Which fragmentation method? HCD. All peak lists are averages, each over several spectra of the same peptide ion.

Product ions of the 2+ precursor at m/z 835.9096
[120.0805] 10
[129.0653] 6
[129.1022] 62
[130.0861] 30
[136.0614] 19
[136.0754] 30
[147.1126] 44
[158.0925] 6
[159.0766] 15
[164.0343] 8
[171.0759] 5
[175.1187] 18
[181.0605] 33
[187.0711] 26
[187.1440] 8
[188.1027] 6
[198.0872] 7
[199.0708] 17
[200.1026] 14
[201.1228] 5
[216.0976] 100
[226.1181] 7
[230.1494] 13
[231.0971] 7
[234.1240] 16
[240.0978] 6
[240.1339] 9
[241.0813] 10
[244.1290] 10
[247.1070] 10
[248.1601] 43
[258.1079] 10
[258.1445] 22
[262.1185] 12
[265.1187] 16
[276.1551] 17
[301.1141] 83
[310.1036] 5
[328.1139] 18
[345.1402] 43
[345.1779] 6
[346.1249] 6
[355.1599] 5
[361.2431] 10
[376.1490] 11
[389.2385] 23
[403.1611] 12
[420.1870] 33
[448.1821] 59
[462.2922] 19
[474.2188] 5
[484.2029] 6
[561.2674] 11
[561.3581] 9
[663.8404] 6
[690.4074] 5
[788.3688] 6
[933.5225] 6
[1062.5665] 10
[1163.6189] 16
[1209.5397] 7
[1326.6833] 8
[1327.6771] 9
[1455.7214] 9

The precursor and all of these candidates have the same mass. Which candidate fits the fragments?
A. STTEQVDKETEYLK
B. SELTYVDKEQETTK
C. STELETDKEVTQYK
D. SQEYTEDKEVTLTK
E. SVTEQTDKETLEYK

D, which is SQEYTEDKEVTLTK.

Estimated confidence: 0.99
What each peak is: 216.0976 (b2), 129.1022 (y1-H2O), 147.1126 (y1), 345.1402 (b3), 248.1601 (y2), 136.0754 (imm(Y)), 130.0861 (y1-NH3), 258.1445 (int KE), 462.2922 (y4), 328.1139 (b3-NH3), 199.0708 (b2-NH3), 265.1187 (int YT), 1163.6189 (y10), 230.1494 (y2-H2O), 247.1070 (int YT-H2O), 258.1079 (int QE), 361.2431 (y3), 244.1290 (int DK), 1062.5665 (y9), 240.1339 (int KE-H2O), 561.3581 (y5), 1455.7214 (y12), 1327.6771 (y11 M+1), 1326.6833 (y11), 198.0872 (b2-H2O), 231.0971 (int TE), 240.0978 (int QE-H2O), 346.1249 (int TED), 933.5225 (y8), 188.1027 (a2), 663.8404 (y11++), 201.1228 (int VT), 474.2188 (int TEDK), 690.4074 (y6)